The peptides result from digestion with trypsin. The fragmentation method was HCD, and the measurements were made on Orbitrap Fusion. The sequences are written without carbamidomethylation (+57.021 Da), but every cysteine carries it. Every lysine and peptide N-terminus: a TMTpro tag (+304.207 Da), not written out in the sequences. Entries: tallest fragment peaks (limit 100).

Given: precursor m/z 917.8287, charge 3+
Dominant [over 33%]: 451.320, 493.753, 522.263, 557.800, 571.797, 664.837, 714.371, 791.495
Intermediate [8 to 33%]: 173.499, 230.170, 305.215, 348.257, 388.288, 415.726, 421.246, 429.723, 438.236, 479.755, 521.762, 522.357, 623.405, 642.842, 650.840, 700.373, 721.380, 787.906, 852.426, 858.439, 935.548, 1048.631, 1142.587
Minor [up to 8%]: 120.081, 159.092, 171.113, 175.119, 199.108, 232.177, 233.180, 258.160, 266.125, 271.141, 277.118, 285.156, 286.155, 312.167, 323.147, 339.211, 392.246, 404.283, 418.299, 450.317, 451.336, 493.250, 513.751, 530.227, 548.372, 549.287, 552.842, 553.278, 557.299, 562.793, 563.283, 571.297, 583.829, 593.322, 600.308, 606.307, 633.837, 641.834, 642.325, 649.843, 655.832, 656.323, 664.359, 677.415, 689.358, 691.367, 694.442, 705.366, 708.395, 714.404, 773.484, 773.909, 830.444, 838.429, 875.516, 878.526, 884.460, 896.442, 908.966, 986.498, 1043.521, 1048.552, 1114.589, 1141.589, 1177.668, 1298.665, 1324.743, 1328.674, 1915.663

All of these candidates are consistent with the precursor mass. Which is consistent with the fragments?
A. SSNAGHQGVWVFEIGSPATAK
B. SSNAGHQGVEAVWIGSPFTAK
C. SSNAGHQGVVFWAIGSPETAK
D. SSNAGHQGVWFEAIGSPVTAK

Answer: A, SSNAGHQGVWVFEIGSPATAK.

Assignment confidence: very strong
Ion assignments:
120.081,F immonium
159.092,W immonium
171.113,int. IG
258.160,int. VW-CO
266.125,int. HQ
277.118,int. FE
285.156,int. QGV
286.155,int. VW
305.215,whole tag
323.147,int. GHQ
339.211,y4-NH3++
392.246,b1
429.723,b6++
451.320,y1
493.753,b7++
513.751,b8-NH3++
522.263,b8++
522.357,y2
562.793,b9-H2O++
563.283,b9-NH3++
571.797,b9++
593.322,b3
623.405,y3
655.832,b10-H2O++
656.323,b10-NH3++
664.359,b4
664.837,b10++
677.415,y4-NH3
694.442,y4
705.366,b11-H2O++
714.371,b11++
721.380,b5
773.484,y5-H2O
787.906,b12++
791.495,y5
830.444,a6
852.426,b13++
858.439,b6
878.526,y6
908.966,b14++
935.548,y7
986.498,b7
1043.521,b8
1048.631,y8
1114.589,a9
1142.587,b9
1177.668,y9
1324.743,y10
1328.674,b10